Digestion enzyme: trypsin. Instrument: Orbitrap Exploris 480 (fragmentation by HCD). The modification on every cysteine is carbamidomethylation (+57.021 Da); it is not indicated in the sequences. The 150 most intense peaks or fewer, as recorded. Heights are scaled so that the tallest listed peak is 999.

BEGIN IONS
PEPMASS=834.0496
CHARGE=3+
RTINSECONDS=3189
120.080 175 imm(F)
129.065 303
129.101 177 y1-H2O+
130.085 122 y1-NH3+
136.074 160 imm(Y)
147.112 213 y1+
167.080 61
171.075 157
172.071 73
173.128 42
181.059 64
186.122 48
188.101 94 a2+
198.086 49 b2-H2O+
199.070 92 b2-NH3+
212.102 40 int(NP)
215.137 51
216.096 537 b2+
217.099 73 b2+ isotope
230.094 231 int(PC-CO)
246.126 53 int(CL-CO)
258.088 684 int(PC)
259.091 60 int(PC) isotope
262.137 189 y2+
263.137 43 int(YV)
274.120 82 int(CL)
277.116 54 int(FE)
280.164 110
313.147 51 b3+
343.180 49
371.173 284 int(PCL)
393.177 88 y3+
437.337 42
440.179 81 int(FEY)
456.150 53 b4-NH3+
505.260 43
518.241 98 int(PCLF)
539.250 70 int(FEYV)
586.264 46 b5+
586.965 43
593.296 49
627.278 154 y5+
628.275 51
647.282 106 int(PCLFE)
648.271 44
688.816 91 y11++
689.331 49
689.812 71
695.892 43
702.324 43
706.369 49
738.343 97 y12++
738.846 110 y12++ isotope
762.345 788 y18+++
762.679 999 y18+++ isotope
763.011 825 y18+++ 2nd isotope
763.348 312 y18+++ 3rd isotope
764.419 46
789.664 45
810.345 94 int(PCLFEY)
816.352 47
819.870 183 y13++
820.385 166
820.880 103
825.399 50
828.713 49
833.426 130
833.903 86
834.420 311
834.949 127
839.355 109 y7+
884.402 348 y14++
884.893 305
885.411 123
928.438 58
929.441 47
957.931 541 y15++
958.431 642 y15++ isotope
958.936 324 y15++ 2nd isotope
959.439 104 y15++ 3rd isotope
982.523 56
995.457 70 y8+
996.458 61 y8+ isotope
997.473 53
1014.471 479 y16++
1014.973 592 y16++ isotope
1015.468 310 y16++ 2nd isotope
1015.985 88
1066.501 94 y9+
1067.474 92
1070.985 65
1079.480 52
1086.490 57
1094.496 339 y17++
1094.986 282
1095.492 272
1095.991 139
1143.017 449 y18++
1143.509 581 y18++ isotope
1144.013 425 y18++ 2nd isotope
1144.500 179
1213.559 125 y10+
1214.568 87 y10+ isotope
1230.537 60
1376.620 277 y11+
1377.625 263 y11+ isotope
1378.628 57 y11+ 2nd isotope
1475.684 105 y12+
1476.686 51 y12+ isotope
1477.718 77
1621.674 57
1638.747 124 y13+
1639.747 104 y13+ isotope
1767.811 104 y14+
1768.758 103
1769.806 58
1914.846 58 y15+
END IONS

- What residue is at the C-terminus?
  Lysine [K].

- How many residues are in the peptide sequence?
  The peptide is 20 residues long.

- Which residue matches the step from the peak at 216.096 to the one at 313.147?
  The gap amounts to 97.051; the matching residue is proline (P) at residue mass 97.053.

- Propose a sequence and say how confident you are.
  TNPCLFEYVYFARPDSFMDK (prob. 0.99)